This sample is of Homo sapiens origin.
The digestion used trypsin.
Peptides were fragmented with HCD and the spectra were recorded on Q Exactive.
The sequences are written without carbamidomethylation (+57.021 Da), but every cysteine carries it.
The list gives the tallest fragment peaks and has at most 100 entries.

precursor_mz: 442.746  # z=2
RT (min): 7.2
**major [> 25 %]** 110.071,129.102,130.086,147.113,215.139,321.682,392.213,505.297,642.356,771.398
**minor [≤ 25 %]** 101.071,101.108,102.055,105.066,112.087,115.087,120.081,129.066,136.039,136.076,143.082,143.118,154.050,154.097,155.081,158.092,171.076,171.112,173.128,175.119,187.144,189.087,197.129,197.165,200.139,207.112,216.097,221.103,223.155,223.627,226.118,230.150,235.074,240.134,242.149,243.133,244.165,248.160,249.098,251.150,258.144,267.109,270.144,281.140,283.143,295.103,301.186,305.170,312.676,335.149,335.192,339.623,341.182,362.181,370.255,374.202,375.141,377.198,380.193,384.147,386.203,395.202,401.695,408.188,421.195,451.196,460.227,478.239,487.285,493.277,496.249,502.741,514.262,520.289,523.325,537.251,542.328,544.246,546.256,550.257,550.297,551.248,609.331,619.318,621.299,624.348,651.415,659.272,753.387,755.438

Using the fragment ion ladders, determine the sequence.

Precursor m/z 442.746, charge 2+, neutral mass 883.477 Da.

y series, read from the C-terminus, starting from water plus a proton (19.018):
y1 147.113: +128.095 = K
y2 248.160: +101.047 = T
y3 335.192: +87.032 = S
y4 392.213: +57.021 = G
y5 505.297: +113.084 = L/I
y6 642.356: +137.059 = H
y7 771.398: +129.042 = E
MH+ minus the last y ion: 113.09 = L/I

The b ladder begins at 1.007 (a proton) and is read from the N-terminus:
b2 243.133: +242.126 = possibly E + L/I, or K + N (order not shown)
b3 380.193: +137.060 = H
b4 493.277: +113.084 = L/I
b5 550.297: +57.020 = G
Remainder from the last b ion to MH+ minus water: 316.18 = a gap of unknown composition

Sequence matched: IEHLGSTK (theoretical mass 883.476 Da). The ladders do not distinguish L from I.

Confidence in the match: firm
Annotation: imm. K (101.108); imm. E (102.055); imm. H (110.071); y1-18 (129.102); y1-17 (130.086); int. LG-28 (143.118); y1 (147.113); int. ST-18 (171.076); int. LG (171.112); int. ST (189.087); a2 (215.139); int. HL-28 (223.155); y2-18 (230.150); int. LGS-18 (240.134); b2 (243.133); y2 (248.160); int. EH-18 (249.098); int. HL (251.150); int. LGS (258.144); int. EH (267.109); y6-18^2 (312.676); y6^2 (321.682); y3 (335.192); b3-18 (362.181); y4-18 (374.202); y7-18^2 (377.198); b3 (380.193); y7^2 (386.203); y4 (392.213); int. HLGS (395.202); y5-18 (487.285); b4 (493.277); y5 (505.297); b5 (550.297); b6-18 (619.318); y6-18 (624.348); y6 (642.356); y7-18 (753.387); y7 (771.398)